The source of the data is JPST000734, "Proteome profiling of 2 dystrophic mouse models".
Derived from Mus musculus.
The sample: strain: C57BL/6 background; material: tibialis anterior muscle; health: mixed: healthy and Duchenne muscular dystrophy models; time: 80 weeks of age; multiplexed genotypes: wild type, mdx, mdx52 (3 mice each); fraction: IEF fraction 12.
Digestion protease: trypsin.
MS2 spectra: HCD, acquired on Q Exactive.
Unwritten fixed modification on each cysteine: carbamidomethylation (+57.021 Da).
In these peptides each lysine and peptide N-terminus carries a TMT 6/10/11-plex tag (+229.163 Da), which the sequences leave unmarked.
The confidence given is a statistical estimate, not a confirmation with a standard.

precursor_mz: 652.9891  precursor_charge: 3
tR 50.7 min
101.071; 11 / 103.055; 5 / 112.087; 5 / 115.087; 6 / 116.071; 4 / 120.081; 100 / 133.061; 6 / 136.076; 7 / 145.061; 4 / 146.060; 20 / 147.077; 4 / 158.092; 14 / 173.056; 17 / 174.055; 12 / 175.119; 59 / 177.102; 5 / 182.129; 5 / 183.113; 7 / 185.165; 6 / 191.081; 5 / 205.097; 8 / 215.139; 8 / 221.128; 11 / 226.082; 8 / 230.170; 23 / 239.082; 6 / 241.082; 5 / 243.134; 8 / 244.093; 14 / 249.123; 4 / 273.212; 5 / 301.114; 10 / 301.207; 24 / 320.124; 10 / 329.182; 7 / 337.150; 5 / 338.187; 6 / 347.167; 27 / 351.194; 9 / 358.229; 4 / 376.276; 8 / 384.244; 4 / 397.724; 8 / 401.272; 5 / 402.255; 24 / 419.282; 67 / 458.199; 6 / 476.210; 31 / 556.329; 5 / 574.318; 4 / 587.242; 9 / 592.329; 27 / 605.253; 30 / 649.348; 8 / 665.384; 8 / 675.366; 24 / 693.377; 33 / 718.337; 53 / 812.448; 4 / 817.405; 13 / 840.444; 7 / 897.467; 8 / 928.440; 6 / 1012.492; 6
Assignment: ATW(+3.99)TFGDQVLEEGDR, 90%
Chemical formula: C82[13C]4H130N21[15N]O30; Theoretical neutral mass: 1955.9428 Da; Explained intensity: 74%; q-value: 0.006; Protein's organism: Mus musculus; Precursor neutral mass: 1955.945 Da; Residues the ladder does not order: G13-D14
Fragment matches: [(175.119, "y1"), (347.167, "y3"), (476.210, "y4"), (605.253, "y5"), (718.337, "y6"), (817.405, "y7"), (301.207, "b1"), (402.255, "b2"), (592.329, "b3"), (693.377, "b4"), (840.444, "b5"), (897.467, "b6"), (1012.492, "b7"), (158.092, "y1-NH3"), (458.199, "y4-H2O"), (587.242, "y5-H2O"), (928.440, "y8-NH3"), (384.244, "b2-H2O"), (574.318, "b3-H2O"), (675.366, "b4-H2O"), (273.212, "a1"), (665.384, "a4"), (812.448, "a5"), (145.061, "int(GD-CO)"), (173.056, "int(GD)"), (177.102, "int(FG-CO)"), (205.097, "int(FG)"), (215.139, "int(LE-CO)"), (221.128, "int(TF-CO)"), (243.134, "int(LE)"), (244.093, "int(DQ)"), (249.123, "int(TF)"), (301.114, "int(GDQ)"), (320.124, "int(FGD)"), (101.071, "Q immonium"), (112.087, "R-NH3 immonium"), (120.081, "F immonium"), (230.170, "tag ion")]